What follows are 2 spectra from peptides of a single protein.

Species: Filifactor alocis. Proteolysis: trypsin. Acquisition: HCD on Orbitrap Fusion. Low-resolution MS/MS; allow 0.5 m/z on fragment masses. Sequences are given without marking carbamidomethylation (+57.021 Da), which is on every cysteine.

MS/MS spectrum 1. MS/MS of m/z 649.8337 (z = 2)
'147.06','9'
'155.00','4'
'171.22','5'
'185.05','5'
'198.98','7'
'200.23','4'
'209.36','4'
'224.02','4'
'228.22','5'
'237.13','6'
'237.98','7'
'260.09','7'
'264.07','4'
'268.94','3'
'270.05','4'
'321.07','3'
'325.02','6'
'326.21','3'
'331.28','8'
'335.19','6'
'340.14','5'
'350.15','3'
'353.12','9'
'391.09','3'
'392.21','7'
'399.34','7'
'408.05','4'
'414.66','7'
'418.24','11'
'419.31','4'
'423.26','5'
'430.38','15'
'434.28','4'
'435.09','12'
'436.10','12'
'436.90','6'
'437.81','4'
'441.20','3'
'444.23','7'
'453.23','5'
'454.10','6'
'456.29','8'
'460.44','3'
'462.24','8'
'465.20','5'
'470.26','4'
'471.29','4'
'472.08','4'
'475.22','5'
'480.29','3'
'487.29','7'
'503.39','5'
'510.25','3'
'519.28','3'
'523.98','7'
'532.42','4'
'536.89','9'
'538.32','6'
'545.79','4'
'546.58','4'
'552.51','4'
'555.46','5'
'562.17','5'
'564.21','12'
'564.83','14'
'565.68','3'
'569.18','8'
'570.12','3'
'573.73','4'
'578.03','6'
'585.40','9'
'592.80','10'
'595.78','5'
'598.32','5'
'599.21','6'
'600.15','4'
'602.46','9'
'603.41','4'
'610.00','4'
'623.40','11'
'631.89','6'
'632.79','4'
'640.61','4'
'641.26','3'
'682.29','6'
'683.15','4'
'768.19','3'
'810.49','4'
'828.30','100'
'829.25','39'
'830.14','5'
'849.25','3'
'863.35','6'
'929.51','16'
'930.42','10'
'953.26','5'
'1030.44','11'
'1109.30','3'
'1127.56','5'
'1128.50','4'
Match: NGPTTPEGDVALK, very high
Fragment assignments:
* 147.06 = y1
* 155.00 = b2-17
* 260.09 = y2
* 331.28 = y3
* 353.12 = b4-17
* 430.38 = y4
* 453.23 = b5-18
* 564.21 = y11(2+)
* 585.40 = y6-17
* 592.80 = y12(2+)
* 602.46 = y6
* 603.41 = y6 isotope
* 810.49 = y8-18
* 828.30 = y8
* 829.25 = y8 isotope
* 929.51 = y9
* 930.42 = y9 isotope
* 1030.44 = y10
* 1127.56 = y11
* 1128.50 = y11 isotope

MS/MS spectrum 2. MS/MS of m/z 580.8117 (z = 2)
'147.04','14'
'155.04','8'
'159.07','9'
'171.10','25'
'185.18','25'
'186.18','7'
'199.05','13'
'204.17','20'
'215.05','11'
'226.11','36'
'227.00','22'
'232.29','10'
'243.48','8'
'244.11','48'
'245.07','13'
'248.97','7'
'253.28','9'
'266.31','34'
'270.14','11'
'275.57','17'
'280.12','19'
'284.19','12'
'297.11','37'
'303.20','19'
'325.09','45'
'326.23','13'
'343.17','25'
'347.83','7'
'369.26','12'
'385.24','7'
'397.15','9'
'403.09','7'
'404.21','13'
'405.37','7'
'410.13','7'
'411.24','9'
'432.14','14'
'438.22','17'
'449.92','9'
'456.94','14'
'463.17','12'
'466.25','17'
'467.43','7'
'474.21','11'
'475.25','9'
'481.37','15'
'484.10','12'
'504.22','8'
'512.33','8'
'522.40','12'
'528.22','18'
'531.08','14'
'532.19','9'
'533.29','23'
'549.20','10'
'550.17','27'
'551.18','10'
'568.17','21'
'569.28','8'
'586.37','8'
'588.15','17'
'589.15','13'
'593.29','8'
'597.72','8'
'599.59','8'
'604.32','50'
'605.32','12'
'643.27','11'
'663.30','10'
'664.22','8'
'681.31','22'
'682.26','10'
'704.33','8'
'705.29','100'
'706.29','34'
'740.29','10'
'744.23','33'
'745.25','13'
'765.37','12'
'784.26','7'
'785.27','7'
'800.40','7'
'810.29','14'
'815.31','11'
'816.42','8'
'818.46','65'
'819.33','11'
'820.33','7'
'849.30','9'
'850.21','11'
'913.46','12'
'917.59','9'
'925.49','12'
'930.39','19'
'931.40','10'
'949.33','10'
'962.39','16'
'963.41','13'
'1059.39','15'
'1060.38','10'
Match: ENVLTAETVGK, very high
Fragment assignments:
* 147.04 = y1
* 204.17 = y2
* 226.11 = b2-18
* 244.11 = b2
* 303.20 = y3
* 325.09 = b3-18
* 343.17 = b3
* 404.21 = y4
* 438.22 = b4-18
* 533.29 = y5
* 586.37 = y6-18
* 604.32 = y6
* 605.32 = y6 isotope
* 705.29 = y7
* 706.29 = y7 isotope
* 800.40 = y8-18
* 818.46 = y8
* 819.33 = y8 isotope
* 917.59 = y9

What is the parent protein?
Glutamate dehydrogenase (gluD, D6GU59).

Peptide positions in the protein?
ENVLTAETVGK (304-314), NGPTTPEGDVALK (325-337).

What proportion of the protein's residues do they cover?
In residues: 24 of 423, or 6%.